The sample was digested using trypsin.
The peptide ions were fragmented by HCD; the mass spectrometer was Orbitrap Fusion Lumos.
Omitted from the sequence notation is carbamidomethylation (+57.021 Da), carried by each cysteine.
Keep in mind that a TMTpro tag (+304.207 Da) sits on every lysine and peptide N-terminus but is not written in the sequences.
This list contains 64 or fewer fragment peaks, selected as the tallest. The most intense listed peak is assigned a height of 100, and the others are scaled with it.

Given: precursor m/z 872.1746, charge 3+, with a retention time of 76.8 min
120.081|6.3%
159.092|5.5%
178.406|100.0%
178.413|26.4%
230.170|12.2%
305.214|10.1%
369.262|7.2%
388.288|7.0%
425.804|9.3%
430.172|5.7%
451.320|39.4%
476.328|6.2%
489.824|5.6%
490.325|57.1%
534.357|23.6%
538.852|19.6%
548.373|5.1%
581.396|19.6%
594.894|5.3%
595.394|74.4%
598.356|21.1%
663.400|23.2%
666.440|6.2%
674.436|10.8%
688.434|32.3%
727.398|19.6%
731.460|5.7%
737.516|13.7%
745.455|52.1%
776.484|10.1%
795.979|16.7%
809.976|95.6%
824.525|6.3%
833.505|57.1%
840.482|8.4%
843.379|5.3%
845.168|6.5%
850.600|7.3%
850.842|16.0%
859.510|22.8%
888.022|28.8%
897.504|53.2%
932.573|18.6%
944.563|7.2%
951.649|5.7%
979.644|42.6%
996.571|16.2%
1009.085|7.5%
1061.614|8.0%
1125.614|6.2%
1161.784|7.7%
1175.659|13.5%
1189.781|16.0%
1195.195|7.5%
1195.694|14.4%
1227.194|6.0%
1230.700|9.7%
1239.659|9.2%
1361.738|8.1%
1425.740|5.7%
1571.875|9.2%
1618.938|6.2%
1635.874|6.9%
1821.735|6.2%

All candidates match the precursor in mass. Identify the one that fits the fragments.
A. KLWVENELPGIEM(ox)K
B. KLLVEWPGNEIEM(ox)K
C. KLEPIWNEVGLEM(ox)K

Result: C, KLEPIWNEVGLEM(ox)K. Ion types: b and y; matched: 13 for A, 11 for B and 27 for C.

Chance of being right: 0.99
What each peak is: 451.320: y1, 598.356: y2, 727.398: y3, 840.482: y4, 897.504: y5, 996.571: y6, 1125.614: y7, 1239.659: y8, 1425.740: y9, 1635.874: y11, 737.516: b1, 369.262: b1++, 850.600: b2, 425.804: b2++, 979.644: b3, 490.325: b3++, 538.852: b4++, 1189.781: b5, 595.394: b5++, 688.434: b6++, 745.455: b7++, 1618.938: b8, 809.976: b8++, 859.510: b9++, 888.022: b10++, 944.563: b11++, 1009.085: b12++, 534.357: y2-CH4SO, 663.400: y3-CH4SO, 776.484: y4-CH4SO, 833.505: y5-CH4SO, 932.573: y6-CH4SO, 1061.614: y7-CH4SO, 1175.659: y8-CH4SO, 1361.738: y9-CH4SO, 1571.875: y11-CH4SO, 951.649: a3, 1161.784: a5, 850.842: prec-CH4SO+++, 430.172: int. WNE, 159.092: Imm-W, 305.214: tag ion